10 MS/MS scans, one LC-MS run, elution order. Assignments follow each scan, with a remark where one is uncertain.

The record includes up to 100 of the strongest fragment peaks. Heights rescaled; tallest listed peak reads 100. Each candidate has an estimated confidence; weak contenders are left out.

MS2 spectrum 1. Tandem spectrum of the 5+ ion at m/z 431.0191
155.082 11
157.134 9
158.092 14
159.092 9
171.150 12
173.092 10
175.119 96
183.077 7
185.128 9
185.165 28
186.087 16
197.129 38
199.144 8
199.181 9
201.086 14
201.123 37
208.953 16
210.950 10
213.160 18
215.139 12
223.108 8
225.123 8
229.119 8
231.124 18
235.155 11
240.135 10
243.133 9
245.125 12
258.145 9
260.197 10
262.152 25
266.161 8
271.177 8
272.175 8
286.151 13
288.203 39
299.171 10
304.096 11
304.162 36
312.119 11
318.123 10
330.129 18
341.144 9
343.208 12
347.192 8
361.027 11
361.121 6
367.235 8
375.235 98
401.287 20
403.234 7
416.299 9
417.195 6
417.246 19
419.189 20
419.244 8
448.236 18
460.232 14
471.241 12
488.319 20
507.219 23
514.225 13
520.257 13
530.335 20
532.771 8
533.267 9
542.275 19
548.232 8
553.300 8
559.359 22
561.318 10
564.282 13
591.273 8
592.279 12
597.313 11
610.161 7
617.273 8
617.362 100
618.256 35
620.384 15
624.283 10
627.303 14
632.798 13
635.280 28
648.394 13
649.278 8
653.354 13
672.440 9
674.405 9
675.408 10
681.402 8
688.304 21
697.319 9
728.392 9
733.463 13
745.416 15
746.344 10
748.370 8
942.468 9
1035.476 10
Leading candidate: EAEKLESEHPDQAQAILSR [90%]
Formula: C90H147N27O34
Share of listed intensity explained: 27%
Neutral mass: 2150.059 Da
Fragment ions:
y1: 175.119
y2: 262.152
y3: 375.235
y4: 488.319
y5: 559.359
b2: 201.086
b3: 330.129
b12^2: 697.319
y1-NH3: 158.092
y2-NH3: 245.125
y5-H2O^2: 271.177
b2-H2O: 183.077
b3-H2O: 312.119
b5-H2O: 553.300
b9-H2O: 1035.476
b11-H2O^2: 624.283
b12-H2O^2: 688.304
a2: 173.092
PDQ internal: 341.144

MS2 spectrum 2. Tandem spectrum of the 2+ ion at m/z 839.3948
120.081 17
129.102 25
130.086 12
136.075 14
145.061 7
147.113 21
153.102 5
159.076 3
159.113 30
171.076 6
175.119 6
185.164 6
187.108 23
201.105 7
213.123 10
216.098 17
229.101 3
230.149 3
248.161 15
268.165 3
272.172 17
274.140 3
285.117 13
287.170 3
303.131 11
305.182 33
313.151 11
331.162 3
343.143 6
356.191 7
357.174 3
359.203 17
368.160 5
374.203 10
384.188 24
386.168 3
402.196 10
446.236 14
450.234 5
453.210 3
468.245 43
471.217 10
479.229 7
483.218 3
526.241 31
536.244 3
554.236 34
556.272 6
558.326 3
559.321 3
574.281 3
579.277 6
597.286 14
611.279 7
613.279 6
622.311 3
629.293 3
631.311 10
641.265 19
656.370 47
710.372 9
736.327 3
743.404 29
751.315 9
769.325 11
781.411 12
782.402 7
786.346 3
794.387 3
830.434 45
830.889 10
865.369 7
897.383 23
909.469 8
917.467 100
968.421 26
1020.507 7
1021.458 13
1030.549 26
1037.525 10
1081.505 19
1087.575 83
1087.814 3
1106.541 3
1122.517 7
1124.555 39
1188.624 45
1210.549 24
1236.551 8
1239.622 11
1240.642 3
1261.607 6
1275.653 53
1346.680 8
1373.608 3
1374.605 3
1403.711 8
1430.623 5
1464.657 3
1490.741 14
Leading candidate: [Gln->pyro-Glu]-QGTFHSQQALEYGTK [99%]
Formula: C74H108N20O25
Share of listed intensity explained: 39%
Neutral mass: 1676.775 Da
Fragment ions:
y1: 147.113
y2: 248.161
y3: 305.182
y4: 468.245
y5: 597.286
y6: 710.372
y7: 781.411
y8: 909.469
y9: 1037.525
y10: 1124.555
y11: 1261.607
y11^2: 631.311
b5: 554.236
b6: 641.265
b7: 769.325
b8: 897.383
b9: 968.421
b10: 1081.505
b11: 1210.549
b12: 1373.608
b13: 1430.623
y1-H2O: 129.102
y1-NH3: 130.086
y2-H2O: 230.149
y3-H2O: 287.170
y4-H2O: 450.234
y5-H2O: 579.277
y8-H2O^2: 446.236
y9-NH3: 1020.507
y10-H2O: 1106.541
y11-H2O^2: 622.311
b7-H2O: 751.315
a5: 526.241
p-NH3^2: 830.889
imm F: 120.081
imm Y: 136.075
b12 13C: 1374.605
Probable co-eluting peptide: VLPMNTGVEAGETAC[Carbamidomethyl]K, charge 2, m/z 838.90; its peaks: y4 479.229, y7 736.327, y8 865.369, y10 1021.458, y12 1236.551

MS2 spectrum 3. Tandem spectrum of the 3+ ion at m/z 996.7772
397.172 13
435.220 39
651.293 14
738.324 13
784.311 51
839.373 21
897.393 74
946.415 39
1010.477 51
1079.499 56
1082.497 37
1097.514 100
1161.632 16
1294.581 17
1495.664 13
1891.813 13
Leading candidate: HEATSEEILSPPSDSGGPDGSVTSSEGSSGK [90%]
Formula: C120H190N34O55
Share of listed intensity explained: 97%
Neutral mass: 2987.310 Da
Fragment ions:
y5: 435.220
y7: 651.293
y8: 738.324
y9: 839.373
y12: 1082.497
y14: 1294.581
y17: 1495.664
y21: 1891.813
y21^2: 946.415
b7: 784.311
b8: 897.393
b9: 1010.477
b10: 1097.514
b10-H2O: 1079.499
PPSD internal: 397.172

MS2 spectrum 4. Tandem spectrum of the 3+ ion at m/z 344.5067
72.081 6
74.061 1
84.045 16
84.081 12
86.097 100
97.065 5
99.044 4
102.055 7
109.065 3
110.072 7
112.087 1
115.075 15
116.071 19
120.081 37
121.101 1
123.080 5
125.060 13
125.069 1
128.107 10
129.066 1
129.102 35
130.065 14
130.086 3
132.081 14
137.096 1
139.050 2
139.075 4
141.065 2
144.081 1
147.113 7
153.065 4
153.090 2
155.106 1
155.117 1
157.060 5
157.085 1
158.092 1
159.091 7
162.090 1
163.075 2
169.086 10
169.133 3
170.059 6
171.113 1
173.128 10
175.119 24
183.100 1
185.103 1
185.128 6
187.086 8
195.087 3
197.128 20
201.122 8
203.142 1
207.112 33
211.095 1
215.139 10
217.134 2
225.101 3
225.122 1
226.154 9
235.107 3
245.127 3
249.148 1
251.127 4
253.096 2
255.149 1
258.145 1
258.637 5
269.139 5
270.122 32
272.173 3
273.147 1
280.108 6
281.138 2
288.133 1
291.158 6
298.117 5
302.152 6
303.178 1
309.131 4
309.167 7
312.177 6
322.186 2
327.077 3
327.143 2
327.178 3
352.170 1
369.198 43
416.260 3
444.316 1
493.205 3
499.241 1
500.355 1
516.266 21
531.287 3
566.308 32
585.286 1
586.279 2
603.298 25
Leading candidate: EWLSFGHR [70%]; or EWISFGHR [25%]
Mass alone cannot separate the I and L versions.
Neutral mass: 1030.498 Da
Fragment ions for the leading candidate:
y1: 175.119
y2: 312.177
y3: 369.198
y3^2: 185.103
y4: 516.266
y4^2: 258.637
y5: 603.298
y5^2: 302.152
y1-NH3: 158.092
y3-NH3: 352.170
y4-NH3: 499.241
y5-H2O: 585.286
b2-H2O: 298.117
a1: 102.055
a2: 288.133
imm E-H2O: 84.045
imm L/I: 86.097
imm H: 110.072
imm R-NH3: 112.087
imm F: 120.081
imm W: 159.091

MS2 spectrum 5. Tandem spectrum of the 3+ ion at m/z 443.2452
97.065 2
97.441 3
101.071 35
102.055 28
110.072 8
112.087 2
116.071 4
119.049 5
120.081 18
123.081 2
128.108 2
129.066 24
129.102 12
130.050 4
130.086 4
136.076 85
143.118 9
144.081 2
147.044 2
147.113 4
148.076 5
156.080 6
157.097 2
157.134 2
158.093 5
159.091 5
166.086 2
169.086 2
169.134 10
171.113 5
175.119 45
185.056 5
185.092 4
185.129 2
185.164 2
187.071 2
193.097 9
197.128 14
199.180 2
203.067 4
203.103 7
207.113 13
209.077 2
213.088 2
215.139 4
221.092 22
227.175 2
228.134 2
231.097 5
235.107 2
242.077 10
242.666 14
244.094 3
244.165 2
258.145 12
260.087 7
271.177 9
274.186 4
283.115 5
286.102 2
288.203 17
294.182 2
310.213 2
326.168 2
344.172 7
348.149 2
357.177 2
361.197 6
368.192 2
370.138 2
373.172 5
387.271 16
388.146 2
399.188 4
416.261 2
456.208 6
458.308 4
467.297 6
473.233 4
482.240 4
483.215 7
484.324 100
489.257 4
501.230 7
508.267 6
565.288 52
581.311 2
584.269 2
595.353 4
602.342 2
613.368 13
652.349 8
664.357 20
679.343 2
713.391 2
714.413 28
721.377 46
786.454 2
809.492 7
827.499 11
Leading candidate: GADSGLLTEPVIR [99%]
Formula: C57H98N16O20
Share of listed intensity explained: 46%
Neutral mass: 1326.714 Da
Fragment ions:
y1: 175.119
y2: 288.203
y3: 387.271
y4: 484.324
y4^2: 242.666
y5: 613.368
y6: 714.413
y7: 827.499
b2: 129.066
b3: 244.094
b5: 388.146
b6: 501.230
y1-NH3: 158.093
y2-NH3: 271.177
y4-NH3: 467.297
y5-H2O: 595.353
y7-H2O: 809.492
b5-H2O: 370.138
b6-H2O: 483.215
a2: 101.071
a6: 473.233
DSG-H2O internal: 242.077
SGL internal: 258.145
DSG internal: 260.087
PVI internal: 310.213
EPV internal: 326.168
DSGL internal: 373.172
imm E: 102.055
imm R-NH3: 112.087

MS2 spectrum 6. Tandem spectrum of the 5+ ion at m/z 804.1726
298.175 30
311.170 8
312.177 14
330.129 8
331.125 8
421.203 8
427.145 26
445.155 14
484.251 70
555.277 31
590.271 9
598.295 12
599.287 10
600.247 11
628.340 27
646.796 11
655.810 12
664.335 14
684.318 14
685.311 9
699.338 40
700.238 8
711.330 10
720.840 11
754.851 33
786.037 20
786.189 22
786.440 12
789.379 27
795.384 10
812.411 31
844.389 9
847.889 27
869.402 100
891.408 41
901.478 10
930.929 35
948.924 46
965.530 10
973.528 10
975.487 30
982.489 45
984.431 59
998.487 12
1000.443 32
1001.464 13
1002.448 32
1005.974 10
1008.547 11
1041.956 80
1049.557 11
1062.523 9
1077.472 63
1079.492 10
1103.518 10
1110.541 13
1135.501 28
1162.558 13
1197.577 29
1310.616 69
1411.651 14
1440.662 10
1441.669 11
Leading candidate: SASQDRLEDVTTHHPWPC[Carbamidomethyl]STSQDALSQLGQEGWHR [90%]
Formula: C169H254N54O59S
Share of listed intensity explained: 37%
Neutral mass: 4015.827 Da
Fragment ions:
y2: 312.177
y4: 555.277
y5: 684.318
y7: 869.402
y8: 982.489
y9: 1110.541
y10: 1197.577
y10^2: 599.287
y34^3: 1310.616
b9: 1002.448
b13: 1440.662
b13^2: 720.840
b14^2: 789.379
b16^2: 930.929
y15-NH3^2: 847.889
b9-H2O: 984.431
SQD internal: 331.125
b13 13C: 1441.669

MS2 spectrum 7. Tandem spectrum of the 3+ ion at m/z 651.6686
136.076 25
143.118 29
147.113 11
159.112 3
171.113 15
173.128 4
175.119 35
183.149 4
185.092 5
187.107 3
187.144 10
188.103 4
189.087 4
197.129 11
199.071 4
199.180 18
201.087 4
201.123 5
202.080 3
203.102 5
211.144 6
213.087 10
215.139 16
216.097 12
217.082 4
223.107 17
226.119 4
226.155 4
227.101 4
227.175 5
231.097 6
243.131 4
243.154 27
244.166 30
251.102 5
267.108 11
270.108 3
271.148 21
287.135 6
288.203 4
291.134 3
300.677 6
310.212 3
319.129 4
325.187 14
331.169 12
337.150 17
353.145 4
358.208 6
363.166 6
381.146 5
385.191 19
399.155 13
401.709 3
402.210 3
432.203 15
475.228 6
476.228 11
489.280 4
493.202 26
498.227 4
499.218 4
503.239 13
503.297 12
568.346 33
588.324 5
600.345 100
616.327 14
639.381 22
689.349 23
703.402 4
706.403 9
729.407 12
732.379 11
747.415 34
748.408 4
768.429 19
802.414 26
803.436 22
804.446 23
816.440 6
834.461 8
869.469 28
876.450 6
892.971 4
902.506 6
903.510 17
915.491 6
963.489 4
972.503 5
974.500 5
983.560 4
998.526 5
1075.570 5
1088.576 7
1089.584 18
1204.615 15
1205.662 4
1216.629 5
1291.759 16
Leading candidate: FFHAIISSSSEFPSQLR [99%]
Formula: C90H133N23O26
Share of listed intensity explained: 23%
Neutral mass: 1951.984 Da
Fragment ions:
y1: 175.119
y2: 288.203
y4: 503.297
y5: 600.345
y5^2: 300.677
y6: 747.415
y7: 876.450
y8: 963.489
b3: 432.203
b4: 503.239
b5: 616.327
b6: 729.407
b7: 816.440
a5: 588.324

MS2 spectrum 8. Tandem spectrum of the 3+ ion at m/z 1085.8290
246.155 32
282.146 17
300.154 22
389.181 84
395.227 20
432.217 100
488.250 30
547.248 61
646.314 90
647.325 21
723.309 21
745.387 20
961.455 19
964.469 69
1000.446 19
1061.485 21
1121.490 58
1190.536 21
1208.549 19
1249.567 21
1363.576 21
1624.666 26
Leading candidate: YALDEMPTTLPQGTINM[Oxidation]NQC[Carbamidomethyl]TDVVDGEAR [85%]; or none of these [15%]
Formula: C134H215N37O51S3
Share of listed intensity explained: 61%
Neutral mass: 3254.465 Da
Fragment ions:
y2: 246.155
y4: 432.217
y5: 547.248
y6: 646.314
y7: 745.387
y9: 961.455
y10: 1121.490
y11: 1249.567
y12: 1363.576
y14: 1624.666
b6: 723.309
ALD internal: 300.154

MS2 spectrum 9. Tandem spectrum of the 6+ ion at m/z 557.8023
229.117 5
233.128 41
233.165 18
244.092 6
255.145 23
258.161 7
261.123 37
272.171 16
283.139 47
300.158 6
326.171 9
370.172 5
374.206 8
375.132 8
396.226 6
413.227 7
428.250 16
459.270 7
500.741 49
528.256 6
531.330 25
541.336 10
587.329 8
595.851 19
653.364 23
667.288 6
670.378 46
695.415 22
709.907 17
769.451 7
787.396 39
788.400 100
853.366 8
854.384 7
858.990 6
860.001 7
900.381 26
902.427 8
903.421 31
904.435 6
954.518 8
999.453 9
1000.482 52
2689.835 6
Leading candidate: KIGELEVGQMENISPGQIIDEPIRPVNIPR [90%]
Formula: C146H245N41O46S
Share of listed intensity explained: 37%
Neutral mass: 3340.770 Da
Fragment ions:
y2: 272.171
y6: 695.415
y9^2: 531.330
y10^2: 595.851
y11^2: 653.364
y12^2: 709.907
y15^2: 858.990
b4: 428.250
b5: 541.336
b6: 670.378
b7: 769.451
b9: 954.518
y2-NH3: 255.145
PGQ internal: 283.139
SPGQ internal: 370.172
MEN internal: 375.132
PGQI internal: 396.226

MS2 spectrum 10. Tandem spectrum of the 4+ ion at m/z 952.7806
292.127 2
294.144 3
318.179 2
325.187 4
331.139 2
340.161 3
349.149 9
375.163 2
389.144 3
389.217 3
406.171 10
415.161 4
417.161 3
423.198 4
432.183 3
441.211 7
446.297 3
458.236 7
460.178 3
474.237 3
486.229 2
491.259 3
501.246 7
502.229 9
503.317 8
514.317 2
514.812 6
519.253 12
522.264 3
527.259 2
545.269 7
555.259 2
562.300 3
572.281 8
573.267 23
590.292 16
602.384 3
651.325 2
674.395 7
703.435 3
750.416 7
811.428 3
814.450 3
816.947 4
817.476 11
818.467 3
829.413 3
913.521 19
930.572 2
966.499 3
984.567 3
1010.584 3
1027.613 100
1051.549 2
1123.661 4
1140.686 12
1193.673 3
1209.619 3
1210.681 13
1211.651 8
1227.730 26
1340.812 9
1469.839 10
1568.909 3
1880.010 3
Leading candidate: NSFGLAPAAPLQVHVPLSPNQTVEISLPLNTVGSVLK [90%]
Formula: C173H283N45O51
Share of listed intensity explained: 76%
Neutral mass: 3807.093 Da
Fragment ions:
y4: 446.297
y5: 503.317
y6: 602.384
y7: 703.435
y8: 817.476
y9: 930.572
y10: 1027.613
y10^2: 514.317
y11: 1140.686
y12: 1227.730
y13: 1340.812
y14: 1469.839
y15: 1568.909
b3: 349.149
b4: 406.171
b5: 519.253
b6: 590.292
b9: 829.413
y9-NH3: 913.521
y10-NH3: 1010.584
y11-NH3: 1123.661
b3-H2O: 331.139
b4-NH3: 389.144
b5-H2O: 501.246
b5-NH3: 502.229
b6-H2O: 572.281
b6-NH3: 573.267
b19-NH3: 1880.010
a5: 491.259
a6: 562.300
SFG internal: 292.127
FGL internal: 318.179
PLN internal: 325.187
PNQ internal: 340.161
FGLA internal: 389.217
PNQT internal: 441.211
PLQVHV internal: 674.395

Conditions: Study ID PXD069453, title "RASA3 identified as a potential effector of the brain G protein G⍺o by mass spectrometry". The sample analysed here came from Mus musculus. Conditions of this sample: material: whole brain lysate immunoprecipitate; treatment: control IgG IP; extract: gel plug in-gel tryptic digest. Digestion: trypsin. For these measurements the instrument was Q Exactive Plus.